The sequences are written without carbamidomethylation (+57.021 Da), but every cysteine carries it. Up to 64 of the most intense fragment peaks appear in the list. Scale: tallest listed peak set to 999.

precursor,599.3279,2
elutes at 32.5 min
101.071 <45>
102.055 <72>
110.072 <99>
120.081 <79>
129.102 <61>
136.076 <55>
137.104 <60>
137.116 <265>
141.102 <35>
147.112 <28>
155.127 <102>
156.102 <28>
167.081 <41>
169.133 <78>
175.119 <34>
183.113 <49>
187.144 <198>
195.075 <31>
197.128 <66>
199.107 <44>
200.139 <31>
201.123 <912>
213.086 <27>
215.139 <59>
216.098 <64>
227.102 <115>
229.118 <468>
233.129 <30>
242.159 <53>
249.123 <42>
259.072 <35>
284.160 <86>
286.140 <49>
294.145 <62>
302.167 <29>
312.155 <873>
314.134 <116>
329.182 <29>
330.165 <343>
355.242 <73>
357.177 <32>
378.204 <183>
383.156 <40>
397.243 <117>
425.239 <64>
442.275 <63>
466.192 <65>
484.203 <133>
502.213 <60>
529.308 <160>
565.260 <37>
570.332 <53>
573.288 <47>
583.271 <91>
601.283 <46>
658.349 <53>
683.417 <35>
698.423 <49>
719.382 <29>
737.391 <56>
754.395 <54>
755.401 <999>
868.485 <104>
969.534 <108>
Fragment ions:
155.127,y1 +K[+8.0142]
355.242,y3 +TV
442.275,y4 +S
529.308,y5 +S
658.349,y6 +E
755.401,y7 +P
378.204,y7(2+)
868.485,y8 +I
969.534,y9 +T
229.118,b2 +DL
330.165,b3 +T
137.116,y1-H2O
737.391,y7-H2O
312.155,b3-H2O
425.239,b4-H2O
201.123,a2
187.144,int. LT-CO
197.128,int. LT-H2O
199.107,int. PE-CO
215.139,int. LT
227.102,int. PE
314.134,int. PES
502.213,int. PESST
601.283,int. PESSTV
102.055,imm. E
Call: DLTIPESSTVK[+8.0142] (confident, 99%)
PTMs: a heavy SILAC label on K11 | Theoretical neutral mass: 1196.6380 Da | Precursor mass error: +2.7 ppm | Explained intensity: 73% | Species: Homo sapiens | Measured neutral mass: 1196.641 Da

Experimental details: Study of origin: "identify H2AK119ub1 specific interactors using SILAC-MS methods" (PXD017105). Organism(s): Homo sapiens. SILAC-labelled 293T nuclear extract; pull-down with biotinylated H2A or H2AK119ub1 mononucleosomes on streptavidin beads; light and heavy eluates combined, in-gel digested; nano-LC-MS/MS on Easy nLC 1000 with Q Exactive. Recorded for this sample: strain: HEK293T; material: nuclear extract pull-down; extract: mononucleosome pull-down, in-gel digest; bait: H2AK119ub1 mononucleosome and unmodified H2A mononucleosome mixed. Cleavage enzyme: trypsin. MS instrument: Q Exactive | fragmentation: HCD.